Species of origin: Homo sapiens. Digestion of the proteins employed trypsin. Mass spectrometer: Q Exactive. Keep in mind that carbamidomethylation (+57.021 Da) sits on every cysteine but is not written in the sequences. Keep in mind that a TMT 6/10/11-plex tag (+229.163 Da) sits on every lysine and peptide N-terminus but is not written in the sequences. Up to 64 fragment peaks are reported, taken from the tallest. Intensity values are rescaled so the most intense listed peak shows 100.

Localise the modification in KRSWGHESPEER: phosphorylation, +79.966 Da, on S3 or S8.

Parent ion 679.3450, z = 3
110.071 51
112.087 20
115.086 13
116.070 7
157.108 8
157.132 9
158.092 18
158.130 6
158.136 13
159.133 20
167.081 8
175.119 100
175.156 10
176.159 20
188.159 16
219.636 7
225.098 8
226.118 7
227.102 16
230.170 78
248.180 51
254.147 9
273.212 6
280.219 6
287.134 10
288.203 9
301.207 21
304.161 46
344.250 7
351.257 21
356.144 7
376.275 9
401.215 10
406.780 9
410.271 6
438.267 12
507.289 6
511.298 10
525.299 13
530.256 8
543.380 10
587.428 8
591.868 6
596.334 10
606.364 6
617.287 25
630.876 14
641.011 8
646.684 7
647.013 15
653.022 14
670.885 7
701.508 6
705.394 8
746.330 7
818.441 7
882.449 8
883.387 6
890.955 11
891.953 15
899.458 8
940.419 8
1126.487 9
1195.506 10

Supporting ion data: y5 at 617.287, y6 at 746.330 and y9 at 1126.487. Fit: S3, not S8. The position is S3, as in KRS[+79.9663]WGHESPEER.

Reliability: almost certain, 99%
Marked peaks: H immonium at 110.071; R-17 immonium at 112.087; y1-18 at 157.108; y1-17 at 158.092; y1 at 175.119; tag ion at 230.170; y2-17 at 287.134; y2 at 304.161; int PEE at 356.144; b3-98^2 at 406.780; y4 at 530.256; b1 at 587.428; y5 at 617.287; parent-98^3 at 646.684; parent-98^3 isotope at 647.013; y6 at 746.330; y7 at 883.387; y9 at 1126.487; y10-98 at 1195.506